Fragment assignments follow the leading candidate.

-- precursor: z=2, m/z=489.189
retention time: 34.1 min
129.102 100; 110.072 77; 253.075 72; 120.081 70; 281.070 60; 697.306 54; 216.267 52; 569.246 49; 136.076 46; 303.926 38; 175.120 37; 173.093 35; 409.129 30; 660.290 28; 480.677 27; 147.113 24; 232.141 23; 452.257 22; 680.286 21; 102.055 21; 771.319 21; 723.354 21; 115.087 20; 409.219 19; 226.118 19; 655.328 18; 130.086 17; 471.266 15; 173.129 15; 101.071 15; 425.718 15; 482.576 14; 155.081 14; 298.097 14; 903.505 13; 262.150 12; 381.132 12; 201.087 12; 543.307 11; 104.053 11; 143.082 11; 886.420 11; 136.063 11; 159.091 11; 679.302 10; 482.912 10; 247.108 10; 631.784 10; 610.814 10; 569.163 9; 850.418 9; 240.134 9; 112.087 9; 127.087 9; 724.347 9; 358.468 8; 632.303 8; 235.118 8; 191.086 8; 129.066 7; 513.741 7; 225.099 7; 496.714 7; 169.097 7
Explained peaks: y1 +R = 175.120, y2 +S = 262.150, y3 +F = 409.219, y4 +C(cam) = 569.246, y5 +Q = 697.306, b2 +C(pyrocam)H = 281.070, b3 +Q = 409.129, b4 +C(cam) = 569.163, y5-H2O = 679.302, y5-NH3 = 680.286, a2 = 253.075, a3 = 381.132, precursor-NH3²⁺ = 480.677, immonium Q = 101.071, immonium H = 110.072, immonium R-NH3 = 112.087, immonium F = 120.081
Best candidate: C(pyrocam)HQC(cam)FSR (prob. 75%)
Precursor neutral mass: 976.363 Da

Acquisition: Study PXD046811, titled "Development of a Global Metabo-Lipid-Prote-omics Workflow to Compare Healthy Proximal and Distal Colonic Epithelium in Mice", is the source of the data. Origin (species): Mus musculus. Sample conditions: genotype: wild type; health: healthy. Digested with trypsin. Instrument: Q Exactive HF-X; fragmentation: HCD.